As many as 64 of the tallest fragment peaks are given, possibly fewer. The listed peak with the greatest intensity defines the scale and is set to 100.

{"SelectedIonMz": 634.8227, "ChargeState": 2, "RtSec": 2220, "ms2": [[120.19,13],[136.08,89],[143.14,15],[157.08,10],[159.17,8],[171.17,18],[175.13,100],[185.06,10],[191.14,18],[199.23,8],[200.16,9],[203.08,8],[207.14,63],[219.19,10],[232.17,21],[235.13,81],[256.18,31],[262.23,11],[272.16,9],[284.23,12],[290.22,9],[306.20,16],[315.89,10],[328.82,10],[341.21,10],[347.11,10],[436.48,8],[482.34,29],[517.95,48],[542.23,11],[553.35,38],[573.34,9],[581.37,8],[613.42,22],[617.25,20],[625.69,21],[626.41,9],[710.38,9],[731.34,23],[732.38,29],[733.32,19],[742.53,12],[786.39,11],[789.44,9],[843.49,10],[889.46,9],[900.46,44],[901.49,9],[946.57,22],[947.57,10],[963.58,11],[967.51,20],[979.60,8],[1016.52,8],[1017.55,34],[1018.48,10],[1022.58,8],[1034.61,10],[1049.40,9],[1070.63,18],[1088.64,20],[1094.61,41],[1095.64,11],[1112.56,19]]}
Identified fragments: y1 at 175.13 | b2 at 235.13 | a2 at 207.14 | y9++ at 517.95 | b10 at 1094.61 | y10++ at 553.35 | y9-NH3 at 1017.55 | y8++ or a5 at 482.34 | precursor-H2O++ at 625.69 | b3 at 306.20 | F immonium at 120.19 | y4-NH3 at 542.23 | y8 at 963.58 | b10 isotope at 1095.64 | y9 at 1034.61 | y5++ at 315.89 | y9-NH3 isotope at 1018.48 | y1-H2O at 157.08 | b7 at 710.38 | y7-NH3 at 889.46 | y2-H2O at 272.16 | y2 at 290.22 | b9 at 979.60 | y9-H2O at 1016.52
Rank 1: YAAGFEALRDR
Confidence in the match: 0.99
Modifications: none
Matched intensity: 48%
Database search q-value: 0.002
Source protein: Methylmalonyl-CoA mutase small subunit (mutA, A0QX35)
Protein's organism: Mycolicibacterium smegmatis
Residues the ladder does not order: G4-E6, L8-R9

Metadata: The biological source of the sample is Mycolicibacterium smegmatis. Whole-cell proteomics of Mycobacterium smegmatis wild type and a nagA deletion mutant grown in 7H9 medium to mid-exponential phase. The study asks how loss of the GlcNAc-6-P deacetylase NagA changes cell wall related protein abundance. Sample details: material: whole cells; medium: Middlebrook 7H9; time: mid-exponential phase (OD600 0.8); genotype: nagA deletion mutant. Cleaved with trypsin. Spectra from Orbitrap Fusion. MS2 resolution: low (0.5 m/z tolerance).